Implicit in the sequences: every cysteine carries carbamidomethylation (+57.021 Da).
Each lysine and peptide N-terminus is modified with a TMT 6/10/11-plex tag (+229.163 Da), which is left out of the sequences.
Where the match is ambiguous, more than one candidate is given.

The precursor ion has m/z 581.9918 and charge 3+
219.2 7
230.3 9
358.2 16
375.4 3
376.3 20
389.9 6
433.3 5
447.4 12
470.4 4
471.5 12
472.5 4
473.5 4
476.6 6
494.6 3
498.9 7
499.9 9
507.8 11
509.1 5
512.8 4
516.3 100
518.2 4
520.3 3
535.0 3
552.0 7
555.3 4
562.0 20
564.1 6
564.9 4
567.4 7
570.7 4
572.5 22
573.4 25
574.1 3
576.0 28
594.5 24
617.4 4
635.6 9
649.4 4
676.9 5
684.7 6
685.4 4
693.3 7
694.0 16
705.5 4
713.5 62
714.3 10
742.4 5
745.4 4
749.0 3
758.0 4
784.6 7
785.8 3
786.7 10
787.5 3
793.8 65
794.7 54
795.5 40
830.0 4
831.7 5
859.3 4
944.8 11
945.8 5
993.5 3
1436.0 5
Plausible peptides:
#1 QLIEATNEFAK, carrying a sodium ion in place of a proton (+21.982 Da) at an undetermined site [fairly high]
Protein: Coiled-coil domain-containing protein 90B, mitochondrial (Ccdc90b, Q8C3X2)
Protein's organism: Mus musculus
Precursor neutral mass: 1742.954 Da
What each peak is: y1 = 376.3, y2 = 447.4, y3 = 594.5, y4 = 745.4, y5 = 859.3, y7++ = 516.3, y10++ = 694.0, b1 = 358.2, b2 = 471.5, b4 = 713.5, b5 = 784.6, b8++ = 576.0, b9++ = 649.4, b2 M+1 = 472.5, b5 M+1 = 785.8

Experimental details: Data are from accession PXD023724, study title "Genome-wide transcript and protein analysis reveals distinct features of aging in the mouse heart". The sample is from Mus musculus. Conditions of this sample: strain: Diversity Outbred; material: heart; mixed in run: 10 mice of ages 6, 12 and 18 months, both sexes. Enzyme used for proteolysis: trypsin. Acquisition details: instrument Orbitrap Fusion, fragmentation CID. MS2 resolution: low (0.5 m/z tolerance).